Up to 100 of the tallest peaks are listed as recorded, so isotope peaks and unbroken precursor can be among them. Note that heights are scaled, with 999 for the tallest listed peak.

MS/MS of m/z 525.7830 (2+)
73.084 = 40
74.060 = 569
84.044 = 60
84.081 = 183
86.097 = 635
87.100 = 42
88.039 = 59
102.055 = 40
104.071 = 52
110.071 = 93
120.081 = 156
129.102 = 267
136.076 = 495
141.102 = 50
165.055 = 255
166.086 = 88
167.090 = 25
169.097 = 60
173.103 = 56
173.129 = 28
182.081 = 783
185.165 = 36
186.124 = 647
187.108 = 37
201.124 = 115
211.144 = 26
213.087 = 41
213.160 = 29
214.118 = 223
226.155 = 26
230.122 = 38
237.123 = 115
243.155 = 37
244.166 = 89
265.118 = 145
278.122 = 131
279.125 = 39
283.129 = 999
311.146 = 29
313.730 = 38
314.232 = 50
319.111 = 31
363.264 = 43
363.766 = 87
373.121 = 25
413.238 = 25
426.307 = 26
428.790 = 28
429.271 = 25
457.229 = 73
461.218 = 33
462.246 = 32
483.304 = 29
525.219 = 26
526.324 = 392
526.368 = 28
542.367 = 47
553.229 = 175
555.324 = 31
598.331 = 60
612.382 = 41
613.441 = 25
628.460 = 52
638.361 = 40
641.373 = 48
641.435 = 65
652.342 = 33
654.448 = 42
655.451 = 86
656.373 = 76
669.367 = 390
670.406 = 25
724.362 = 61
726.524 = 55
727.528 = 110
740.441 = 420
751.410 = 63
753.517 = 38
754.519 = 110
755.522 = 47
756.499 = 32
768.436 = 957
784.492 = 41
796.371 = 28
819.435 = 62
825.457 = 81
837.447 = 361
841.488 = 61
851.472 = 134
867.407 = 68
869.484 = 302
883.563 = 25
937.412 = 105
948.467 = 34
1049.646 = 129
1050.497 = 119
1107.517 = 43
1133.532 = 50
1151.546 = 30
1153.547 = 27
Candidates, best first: {"NVIRDAVTY": 0.99}
Modified residues: none
Molecular formula: C46H75N13O15
Calculated monoisotopic mass: 1049.5506 Da
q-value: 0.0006
Precursor neutral mass: 1049.551 Da
Order taken from the database: N1-V2
Peak identities: 182.081: y1 | 283.129: y2 | 724.362: y6 | 837.447: y7 | 214.118: b2 | 483.304: b4 | 598.331: b5 | 669.367: b6 | 768.436: b7 | 869.484: b8 | 265.118: y2-H2O | 819.435: y7-H2O | 652.342: b6-NH3 | 751.410: b7-NH3 | 851.472: b8-H2O | 186.124: a2 | 641.373: a6 | 740.441: a7 | 841.488: a8 | 173.129: int. VT-CO | 185.165: int. VI-CO | 201.124: int. VT | 213.160: int. VI | 74.060: Imm-T | 86.097: Imm-L/I | 88.039: Imm-D | 136.076: Imm-Y | 87.100: Imm-L/I isotope

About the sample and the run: The study covers Homo sapiens and Human immunodeficiency virus 1. Conditions of this sample: strain: CD4.221-C*12:02; material: B lymphoblastoid cells; treatment: HIV-1 NL4-3 PolV472A infection; genotype: virus Pol V472A mutant; time: 3 days post infection; extract: HLA class I peptides (W6/32 immunoprecipitation); fraction: odd fraction pool. Which protease was used? None; the peptides were measured undigested. Mass spectrometer used: Q Exactive HF.